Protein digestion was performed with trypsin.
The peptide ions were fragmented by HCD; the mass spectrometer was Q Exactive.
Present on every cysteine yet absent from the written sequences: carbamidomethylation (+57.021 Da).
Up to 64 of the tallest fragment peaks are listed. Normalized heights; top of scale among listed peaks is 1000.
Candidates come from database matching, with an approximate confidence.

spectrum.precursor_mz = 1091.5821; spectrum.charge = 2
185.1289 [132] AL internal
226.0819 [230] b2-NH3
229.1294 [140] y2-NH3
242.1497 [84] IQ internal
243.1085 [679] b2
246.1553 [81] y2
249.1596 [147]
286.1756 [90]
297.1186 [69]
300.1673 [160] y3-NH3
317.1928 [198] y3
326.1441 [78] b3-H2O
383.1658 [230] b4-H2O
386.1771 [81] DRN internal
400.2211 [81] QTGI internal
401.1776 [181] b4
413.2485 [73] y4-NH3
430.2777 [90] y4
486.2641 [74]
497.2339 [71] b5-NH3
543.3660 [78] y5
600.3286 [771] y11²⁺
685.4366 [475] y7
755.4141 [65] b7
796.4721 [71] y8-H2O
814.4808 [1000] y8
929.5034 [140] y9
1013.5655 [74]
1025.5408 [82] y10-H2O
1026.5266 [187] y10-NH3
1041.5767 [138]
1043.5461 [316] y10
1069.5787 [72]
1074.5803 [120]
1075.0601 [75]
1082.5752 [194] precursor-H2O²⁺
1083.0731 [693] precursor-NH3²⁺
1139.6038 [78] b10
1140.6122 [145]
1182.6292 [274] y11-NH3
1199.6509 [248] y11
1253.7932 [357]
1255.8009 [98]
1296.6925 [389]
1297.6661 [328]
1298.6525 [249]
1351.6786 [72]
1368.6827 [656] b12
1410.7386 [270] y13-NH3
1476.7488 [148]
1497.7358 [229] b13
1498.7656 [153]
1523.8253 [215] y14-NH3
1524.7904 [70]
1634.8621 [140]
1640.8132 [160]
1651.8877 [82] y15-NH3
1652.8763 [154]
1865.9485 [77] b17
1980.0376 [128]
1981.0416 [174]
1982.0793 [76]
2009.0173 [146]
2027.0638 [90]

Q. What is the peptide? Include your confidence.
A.
  NQTGIQLIDRNDEAALLAAR, probability 0.99

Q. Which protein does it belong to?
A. Uncharacterized protein (LMXM_33_2480, E9B537), residues 622 to 641.

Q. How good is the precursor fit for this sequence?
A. Error -0.3 ppm vs. calculated m/z 1091.5824.

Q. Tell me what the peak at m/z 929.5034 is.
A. Assignment for m/z 929.5034: y9, i.e. the last 9 residues (DEAALLAAR), charge 1+.